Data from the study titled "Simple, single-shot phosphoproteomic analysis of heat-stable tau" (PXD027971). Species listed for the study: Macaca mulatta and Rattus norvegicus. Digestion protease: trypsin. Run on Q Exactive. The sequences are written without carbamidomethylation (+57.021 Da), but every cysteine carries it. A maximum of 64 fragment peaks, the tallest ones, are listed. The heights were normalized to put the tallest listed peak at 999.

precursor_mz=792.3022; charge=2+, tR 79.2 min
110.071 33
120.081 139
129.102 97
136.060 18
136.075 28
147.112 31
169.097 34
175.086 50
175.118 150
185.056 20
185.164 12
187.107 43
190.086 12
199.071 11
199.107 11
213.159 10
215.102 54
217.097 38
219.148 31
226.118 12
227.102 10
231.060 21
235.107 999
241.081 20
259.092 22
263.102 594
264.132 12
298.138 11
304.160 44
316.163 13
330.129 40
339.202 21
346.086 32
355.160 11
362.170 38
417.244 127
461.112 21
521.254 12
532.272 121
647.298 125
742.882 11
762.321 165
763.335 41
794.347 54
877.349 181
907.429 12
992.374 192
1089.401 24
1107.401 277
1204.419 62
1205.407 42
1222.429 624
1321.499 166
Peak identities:
y1: 175.12
y2: 304.16
y3: 417.24
y4: 532.27
y5: 647.30
y6: 762.32
y7: 877.35
y8: 992.37
y9: 1107.40
y10: 1222.43
y11: 1321.50
b2: 263.10
b3: 362.17
y9-H2O: 1089.40
y10-H2O: 1204.42
y10-NH3: 1205.41
a2: 235.11
int VD-CO: 187.11
int VD: 215.10
int DD: 231.06
int VDD: 330.13
int DDD: 346.09
int DDDD: 461.11
immonium F: 120.08
Candidates:
* DFVDDDDDDDLER: 99%
Formula: C63H90N16O32
Calculated monoisotopic mass: 1582.5907 Da
Backbone bonds with an ion: 11 of 12
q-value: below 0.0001